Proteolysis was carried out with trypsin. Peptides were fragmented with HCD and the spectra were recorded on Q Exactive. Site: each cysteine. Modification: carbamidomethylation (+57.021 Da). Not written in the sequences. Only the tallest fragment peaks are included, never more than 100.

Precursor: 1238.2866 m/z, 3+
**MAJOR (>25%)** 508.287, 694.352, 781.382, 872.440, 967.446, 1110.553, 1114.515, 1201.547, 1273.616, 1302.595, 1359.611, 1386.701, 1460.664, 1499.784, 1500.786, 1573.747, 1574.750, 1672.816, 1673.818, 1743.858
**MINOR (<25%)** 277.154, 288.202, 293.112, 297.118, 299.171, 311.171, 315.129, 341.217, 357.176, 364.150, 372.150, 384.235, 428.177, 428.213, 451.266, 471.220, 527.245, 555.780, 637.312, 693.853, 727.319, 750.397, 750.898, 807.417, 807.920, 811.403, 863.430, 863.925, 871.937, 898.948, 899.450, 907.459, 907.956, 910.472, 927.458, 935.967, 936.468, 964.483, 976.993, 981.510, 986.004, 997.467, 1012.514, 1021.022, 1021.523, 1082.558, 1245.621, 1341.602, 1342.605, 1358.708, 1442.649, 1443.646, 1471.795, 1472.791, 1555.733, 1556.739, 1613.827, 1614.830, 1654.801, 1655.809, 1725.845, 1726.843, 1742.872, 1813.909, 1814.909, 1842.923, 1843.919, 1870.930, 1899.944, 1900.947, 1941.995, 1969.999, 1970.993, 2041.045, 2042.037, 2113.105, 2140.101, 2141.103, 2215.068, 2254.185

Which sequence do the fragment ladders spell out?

At charge 3+, a precursor m/z of 1238.2866 gives a neutral mass of 3711.838 Da.

y ladder (C-terminus first), start = water + proton (19.018):
y2 288.202: +269.184 = maybe L/I + R; order not shown
y3 451.266: +163.064 = Y
y4 508.287: +57.021 = G
y(n) 694.352: +186.065 = maybe W, or A + D, or E + G; order not shown
y(n) 781.382: +87.030 = S
y(n) 967.446: +186.064 = maybe W, or A + D, or E + G; order not shown
y(n) 1114.515: +147.069 = F
y(n) 1201.547: +87.032 = S
y(n) 1302.595: +101.048 = T
y(n) 1359.611: +57.016 = G
y(n) 1460.664: +101.053 = T
y(n) 1573.747: +113.083 = L/I
y(n) 1672.816: +99.069 = V
y(n) 1743.858: +71.042 = A
y(n) 1842.923: +99.065 = V
y(n) 1899.944: +57.021 = G
y(n) 1970.993: +71.049 = A
From the end of the y ladder to the whole peptide (MH+): 1741.85 = a gap of unknown composition

From the N-terminus, the b series, with one proton (1.007) as its origin:
b(n) 384.235: +383.228 = a gap of unknown composition
b(n) 811.403: +427.168 = a gap of unknown composition
b(n) 910.472: +99.069 = V
b(n) 981.510: +71.038 = A
b(n) 1110.553: +129.043 = E
b(n) 1273.616: +163.063 = Y
b(n) 1386.701: +113.085 = L/I
b(n) 1499.784: +113.083 = L/I
b(n) 1613.827: +114.043 = N
b(n) 1742.872: +129.045 = E
b(n) 1813.909: +71.037 = A
b(n) 1870.930: +57.021 = G
b(n) 1969.999: +99.069 = V
b(n) 2041.045: +71.046 = A
b(n) 2140.101: +99.056 = V

What the steps support is <gap 383.228><gap 427.168>VAEYLLNEAGVAVLTGTSF<gap 186.064>S<gap 186.065>GY<gap 269.184>; they leave the rest open. L is written for L/I.

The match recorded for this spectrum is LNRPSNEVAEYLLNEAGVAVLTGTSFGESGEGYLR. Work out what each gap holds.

- LNR: calculated 383.228, observed 383.228
- PSNE: calculated 427.170, observed 427.168
- GE: calculated 186.064, observed 186.064
- GE: calculated 186.064, observed 186.065
- LR: calculated 269.185, observed 269.184
Total: 3711.838 Da calculated, 3711.838 Da from the precursor.

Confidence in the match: secure, 99%
Labelled peaks:
277.154 internal-YL
288.202 y2+
293.112 internal-EY
297.118 internal-NEA-H2O
299.171 internal-AGVA
315.129 internal-NEA
341.217 internal-LLN
357.176 internal-LNE
364.150 internal-AEY
372.150 internal-NEAG
384.235 b3+
428.177 internal-PSNE
428.213 internal-LNEA
451.266 y3+
508.287 y4+
527.245 internal-PSNEV
555.780 b10++
637.312 b11++
693.853 b12++
694.352 y6+
750.397 b13++
750.898 b13++ isotope
781.382 y7+
807.417 b14++
807.920 b14++ isotope
811.403 b7+
863.430 b15-NH3++
863.925 y17-NH3++
871.937 b15++
872.440 b15++ isotope
898.948 b16-NH3++
899.450 b16-NH3++ isotope
907.459 b16++
907.956 b16++ isotope
910.472 b8+
927.458 b17-NH3++
935.967 b17++
936.468 b17++ isotope
964.483 b9-NH3+
967.446 y9+
976.993 b18-NH3++
981.510 b9+
1012.514 b19-NH3++
1021.022 b19++
1021.523 b19++ isotope
1082.558 a10+
1110.553 b10+
1114.515 y10+
1201.547 y11+
1245.621 a11+
1273.616 b11+
1302.595 y12+
1341.602 y13-H2O+
1342.605 y13-H2O+ isotope
1358.708 a12+
1359.611 y13+
1386.701 b12+
1442.649 y14-H2O+
1443.646 y14-NH3+
1460.664 y14+
1471.795 a13+
1472.791 a13+ isotope
1499.784 b13+
1500.786 b13+ isotope
1555.733 y15-H2O+
1556.739 y15-H2O+ isotope
1573.747 y15+
1574.750 y15+ isotope
1613.827 b14+
1614.830 b14+ isotope
1654.801 y16-H2O+
1655.809 y16-H2O+ isotope
1672.816 y16+
1673.818 y16+ isotope
1725.845 b15-NH3+
1726.843 b15-NH3+ isotope
1742.872 b15+
1743.858 y17+
1813.909 b16+
1814.909 b16+ isotope
1842.923 y18+
1843.919 y18+ isotope
1870.930 b17+
1899.944 y19+
1900.947 y19+ isotope
1941.995 a18+
1969.999 b18+
1970.993 y20+
2041.045 b19+
2042.037 b19+ isotope
2140.101 b20+
2141.103 b20+ isotope